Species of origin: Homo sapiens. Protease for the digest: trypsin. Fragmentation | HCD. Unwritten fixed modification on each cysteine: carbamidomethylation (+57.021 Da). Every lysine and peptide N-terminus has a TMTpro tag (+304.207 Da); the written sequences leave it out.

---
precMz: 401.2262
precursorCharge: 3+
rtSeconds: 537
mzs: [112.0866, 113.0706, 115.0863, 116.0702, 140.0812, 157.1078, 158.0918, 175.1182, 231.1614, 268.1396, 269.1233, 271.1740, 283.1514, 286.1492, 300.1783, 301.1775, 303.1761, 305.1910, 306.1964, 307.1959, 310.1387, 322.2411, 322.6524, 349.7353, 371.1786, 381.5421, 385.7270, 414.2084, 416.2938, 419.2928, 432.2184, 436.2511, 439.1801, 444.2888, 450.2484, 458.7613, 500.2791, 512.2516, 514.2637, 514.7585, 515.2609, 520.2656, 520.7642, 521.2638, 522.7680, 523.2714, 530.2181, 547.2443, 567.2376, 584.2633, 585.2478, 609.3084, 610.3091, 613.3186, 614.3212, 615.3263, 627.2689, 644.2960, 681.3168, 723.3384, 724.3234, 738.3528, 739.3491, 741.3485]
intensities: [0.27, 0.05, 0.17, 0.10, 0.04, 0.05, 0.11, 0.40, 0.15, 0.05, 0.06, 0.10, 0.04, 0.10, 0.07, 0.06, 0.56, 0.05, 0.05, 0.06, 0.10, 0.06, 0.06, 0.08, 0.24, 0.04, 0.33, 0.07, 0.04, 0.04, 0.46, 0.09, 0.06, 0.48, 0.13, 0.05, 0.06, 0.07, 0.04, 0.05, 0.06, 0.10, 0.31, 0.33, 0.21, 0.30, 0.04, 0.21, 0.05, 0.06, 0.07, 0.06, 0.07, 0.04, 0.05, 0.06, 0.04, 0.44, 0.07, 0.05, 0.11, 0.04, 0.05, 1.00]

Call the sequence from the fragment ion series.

The 3+ precursor ion, m/z 401.2262, has neutral mass 1200.657 Da.

y series, read from the C-terminus, beginning at water plus a proton (19.018):
y1 175.1182: +156.1004 = R
y2 303.1761: +128.0579 = Q
y3 432.2184: +129.0423 = E
y4 547.2443: +115.0259 = D
y5 644.2960: +97.0517 = P
y6 741.3485: +97.0525 = P
From the final y ion to the whole peptide (MH+): 460.32 = R with the terminal +304.21

It matches RPPDEQR, which is 1200.654 Da by calculation.

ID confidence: 99%
Peak assignments: 112.0866 (R-NH3 immonium), 157.1078 (y1-H2O), 158.0918 (y1-NH3), 175.1182 (y1), 231.1614 (b1²⁺), 271.1740 (b2-NH3²⁺), 286.1492 (y2-NH3), 303.1761 (y2), 310.1387 (internal PPD), 322.6524 (y5²⁺), 371.1786 (y6²⁺), 385.7270 (b4²⁺), 414.2084 (y3-H2O), 432.2184 (y3), 439.1801 (internal PPDE), 450.2484 (b5²⁺), 530.2181 (y4-NH3), 547.2443 (y4), 567.2376 (internal PPDEQ), 627.2689 (y5-NH3), 644.2960 (y5), 723.3384 (y6-H2O), 724.3234 (y6-NH3), 741.3485 (y6)